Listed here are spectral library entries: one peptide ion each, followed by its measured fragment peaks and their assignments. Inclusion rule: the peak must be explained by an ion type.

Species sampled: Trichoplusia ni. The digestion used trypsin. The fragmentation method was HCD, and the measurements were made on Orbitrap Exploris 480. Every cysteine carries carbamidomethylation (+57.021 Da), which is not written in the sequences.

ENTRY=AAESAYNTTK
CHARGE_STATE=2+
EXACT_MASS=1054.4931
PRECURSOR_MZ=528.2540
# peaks
m/z: 129.102, height: 954, annotation: y1-H2O+
m/z: 130.086, height: 501, annotation: y1-NH3+
m/z: 131.081, height: 228, annotation: int SA-CO
m/z: 136.076, height: 3010, annotation: imm. Y
m/z: 143.081, height: 9999, annotation: b2+
m/z: 147.113, height: 943, annotation: y1+
m/z: 159.076, height: 363, annotation: int SA
m/z: 173.092, height: 1611, annotation: int AE-CO
m/z: 189.087, height: 309, annotation: int ES-CO
m/z: 199.071, height: 834, annotation: int ES-H2O
m/z: 201.087, height: 1711, annotation: int AE
m/z: 207.113, height: 398, annotation: int AY-CO
m/z: 216.097, height: 455, annotation: int NT
m/z: 217.082, height: 471, annotation: int ES
m/z: 230.150, height: 205, annotation: y2-H2O+
m/z: 235.107, height: 238, annotation: int AY
m/z: 244.129, height: 378, annotation: a3+
m/z: 248.160, height: 1326, annotation: y2+
m/z: 270.108, height: 676, annotation: int AES-H2O
m/z: 272.123, height: 1084, annotation: b3+
m/z: 278.113, height: 839, annotation: int YN
m/z: 288.118, height: 762, annotation: int AES
m/z: 331.198, height: 364, annotation: y3-H2O+
m/z: 341.146, height: 430, annotation: b4-H2O+
m/z: 349.150, height: 287, annotation: int AYN
m/z: 349.208, height: 2214, annotation: y3+
m/z: 359.156, height: 265, annotation: b4+
m/z: 379.162, height: 335, annotation: int YNT
m/z: 392.696, height: 229, annotation: y7++
m/z: 445.240, height: 351, annotation: y4-H2O+
m/z: 446.223, height: 828, annotation: y4-NH3+
m/z: 463.250, height: 3759, annotation: y4+
m/z: 483.729, height: 239, annotation: y9-H2O++
m/z: 608.303, height: 207, annotation: y5-H2O+
m/z: 609.290, height: 439, annotation: y5-NH3+
m/z: 626.314, height: 4956, annotation: y5+
m/z: 697.352, height: 3195, annotation: y6+
m/z: 766.373, height: 863, annotation: y7-H2O+
m/z: 784.383, height: 8734, annotation: y7+
m/z: 895.414, height: 2097, annotation: y8-H2O+
m/z: 913.425, height: 4653, annotation: y8+
m/z: 984.458, height: 852, annotation: y9+
//
Reliability: almost certain, 99%

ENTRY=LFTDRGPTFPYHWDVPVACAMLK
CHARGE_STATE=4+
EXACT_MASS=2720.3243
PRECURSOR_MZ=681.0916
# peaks
m/z: 120.081, height: 9999, annotation: imm. F
m/z: 129.102, height: 2226, annotation: y1-H2O+
m/z: 130.087, height: 969, annotation: y1-NH3+
m/z: 136.076, height: 1215, annotation: imm. Y
m/z: 147.113, height: 2834, annotation: y1+
m/z: 159.092, height: 1090, annotation: imm. W
m/z: 169.133, height: 4133, annotation: int VP-CO
m/z: 197.129, height: 2522, annotation: int VP
m/z: 233.165, height: 6547, annotation: a2+
m/z: 260.197, height: 1954, annotation: y2+
m/z: 296.197, height: 1125, annotation: int VPV
m/z: 302.113, height: 1042, annotation: int WD
m/z: 436.717, height: 1138, annotation: y8-NH3++
m/z: 445.234, height: 1789, annotation: y8++
m/z: 462.275, height: 1037, annotation: y4+
m/z: 499.233, height: 1141, annotation: int PVACA
m/z: 622.307, height: 1881, annotation: y5+
m/z: 693.342, height: 6122, annotation: y6+
m/z: 699.290, height: 1301, annotation: int PYHWD
m/z: 786.861, height: 1896, annotation: y13-NH3++
m/z: 843.912, height: 1477, annotation: y14++
m/z: 867.403, height: 5756, annotation: b14++
m/z: 870.091, height: 2680, annotation: y22+++
m/z: 889.461, height: 7675, annotation: y8+
m/z: 907.935, height: 1506, annotation: b15-H2O++
m/z: 916.944, height: 2450, annotation: b15++
m/z: 1036.501, height: 2478, annotation: y18-NH3++
m/z: 1103.566, height: 1485, annotation: y10+
m/z: 1289.640, height: 1811, annotation: y11+
//
Reliability: almost certain, 99%